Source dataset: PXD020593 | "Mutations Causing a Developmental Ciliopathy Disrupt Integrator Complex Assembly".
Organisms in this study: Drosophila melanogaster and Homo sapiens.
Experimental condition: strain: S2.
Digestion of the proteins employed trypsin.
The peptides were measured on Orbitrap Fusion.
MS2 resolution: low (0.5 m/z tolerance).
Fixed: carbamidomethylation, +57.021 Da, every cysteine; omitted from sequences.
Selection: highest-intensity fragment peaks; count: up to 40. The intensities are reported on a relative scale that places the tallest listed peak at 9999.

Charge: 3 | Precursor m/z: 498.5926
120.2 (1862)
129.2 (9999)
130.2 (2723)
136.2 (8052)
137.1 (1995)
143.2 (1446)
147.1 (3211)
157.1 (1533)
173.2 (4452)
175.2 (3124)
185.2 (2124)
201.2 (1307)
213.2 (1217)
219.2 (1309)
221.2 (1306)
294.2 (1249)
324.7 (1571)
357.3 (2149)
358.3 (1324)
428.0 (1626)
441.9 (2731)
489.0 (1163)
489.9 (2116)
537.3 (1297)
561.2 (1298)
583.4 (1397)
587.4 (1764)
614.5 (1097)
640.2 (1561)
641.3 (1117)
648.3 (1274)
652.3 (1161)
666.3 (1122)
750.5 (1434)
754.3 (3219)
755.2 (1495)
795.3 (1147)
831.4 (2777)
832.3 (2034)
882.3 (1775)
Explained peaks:
175.2 y_1
587.4 y_5
294.2 b_2
648.3 b_5
324.7 b_5²⁺
157.1 y_1-H2O
129.2 a_1
Proposed peptide: RHPQEMQGLLER (fairly confident, 90%)
Modifications: none | Theoretical neutral mass: 1492.7569 Da | Cleavages seen: 4 of 11 | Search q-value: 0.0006 | Organism: Drosophila melanogaster | Precursor neutral mass: 1492.756 Da | Order not shown by the fragments: R1-H2, P3-E5, M6-Q7, G8-E11